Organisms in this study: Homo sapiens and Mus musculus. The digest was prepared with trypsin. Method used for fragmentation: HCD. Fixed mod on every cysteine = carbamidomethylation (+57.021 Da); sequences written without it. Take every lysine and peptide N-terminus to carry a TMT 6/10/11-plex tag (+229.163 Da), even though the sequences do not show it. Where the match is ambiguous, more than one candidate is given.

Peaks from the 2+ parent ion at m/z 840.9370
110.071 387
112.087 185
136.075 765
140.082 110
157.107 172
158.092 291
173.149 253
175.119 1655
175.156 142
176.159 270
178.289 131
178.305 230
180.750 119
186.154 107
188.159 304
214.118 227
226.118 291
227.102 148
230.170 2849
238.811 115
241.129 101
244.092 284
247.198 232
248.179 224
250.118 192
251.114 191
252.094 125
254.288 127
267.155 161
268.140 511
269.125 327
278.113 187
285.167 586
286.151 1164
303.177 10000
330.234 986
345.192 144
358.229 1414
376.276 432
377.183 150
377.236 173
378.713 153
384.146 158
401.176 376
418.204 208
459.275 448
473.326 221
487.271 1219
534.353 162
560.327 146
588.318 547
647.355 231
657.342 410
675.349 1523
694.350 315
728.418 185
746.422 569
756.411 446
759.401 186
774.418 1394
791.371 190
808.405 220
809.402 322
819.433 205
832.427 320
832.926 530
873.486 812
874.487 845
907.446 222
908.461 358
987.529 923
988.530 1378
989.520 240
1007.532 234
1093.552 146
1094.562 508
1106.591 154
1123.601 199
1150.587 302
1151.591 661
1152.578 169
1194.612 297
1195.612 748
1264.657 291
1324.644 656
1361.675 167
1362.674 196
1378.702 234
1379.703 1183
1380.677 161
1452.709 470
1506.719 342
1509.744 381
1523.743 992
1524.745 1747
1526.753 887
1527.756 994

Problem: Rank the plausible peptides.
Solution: QETSVVNYIDQR
Reliability: very high, 99%
Also possible: -

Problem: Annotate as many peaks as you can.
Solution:
112.09,R-NH3 immonium
136.08,Y immonium
157.11,y1-H2O+
158.09,y1-NH3+
175.12,y1+
214.12,internal VN
230.17,whole tag
244.09,internal DQ
250.12,internal NY-CO
278.11,internal NY
285.17,y2-H2O+
286.15,y2-NH3+
303.18,y2+
330.23,a1+
358.23,b1+
377.18,internal VNY
401.18,y3-NH3+
418.20,y3+
459.28,a2+
487.27,b2+
560.33,a3+
588.32,b3+
647.36,a4+
657.34,b4-H2O+
675.35,b4+
694.35,y5+
746.42,a5+
756.41,b5-H2O+
774.42,b5+
791.37,y6-NH3+
832.43,precursor-NH3++
832.93,precursor-NH3++ isotope
873.49,b6+
874.49,b6+ isotope
987.53,b7+
1093.55,y9+
1150.59,b8+
1194.61,y10+
1361.68,b10-NH3+
1362.67,b10-NH3+ isotope
1378.70,b10+

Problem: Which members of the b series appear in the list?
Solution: b1, b2, b3, b4, b5, b6, b7, b8 and b10.